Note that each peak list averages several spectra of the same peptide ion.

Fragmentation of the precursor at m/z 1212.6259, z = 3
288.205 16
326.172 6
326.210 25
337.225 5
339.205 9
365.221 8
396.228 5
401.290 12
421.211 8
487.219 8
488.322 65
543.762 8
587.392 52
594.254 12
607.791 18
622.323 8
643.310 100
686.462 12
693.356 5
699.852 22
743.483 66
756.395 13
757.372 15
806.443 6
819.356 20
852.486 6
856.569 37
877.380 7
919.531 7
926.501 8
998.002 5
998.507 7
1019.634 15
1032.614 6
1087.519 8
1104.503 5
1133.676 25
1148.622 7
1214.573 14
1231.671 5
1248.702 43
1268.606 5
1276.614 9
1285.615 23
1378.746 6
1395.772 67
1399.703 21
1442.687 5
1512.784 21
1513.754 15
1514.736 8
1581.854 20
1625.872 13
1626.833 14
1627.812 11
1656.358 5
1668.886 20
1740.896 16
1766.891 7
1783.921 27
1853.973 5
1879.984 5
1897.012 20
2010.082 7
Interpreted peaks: y2 288.205, y3 401.290, y4 488.322, y5 587.392, y6 686.462, y7 743.483, y8 856.569, y9 1019.634, y10 1133.676, y11 1248.702, y12 1395.772, y13 1581.854, y14 1668.886, y15 1783.921, y16 1897.012, y17 2010.082, b3 326.172, b14 1442.687, y11-NH3 1231.671, y12-NH3 1378.746, y15-NH3 1766.891, y16-NH3 1879.984, int. PLQ 339.205, int. GPLQ 396.228, int. PPPE 421.211, int. PEGPLQ 622.323
Possible sequences:
1. DIPPPEGDPEGPLQALIIDSWFDNYLGVVSLIR	99%
Elemental formula: C168H255N39O51; Calculated monoisotopic mass: 3634.8559 Da; Backbone bonds with an ion: 18 of 32; From protein: Elongation factor 4 (lepA, P60785); Organism: Escherichia coli

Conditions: This one is from Escherichia coli. Dissociation method: HCD.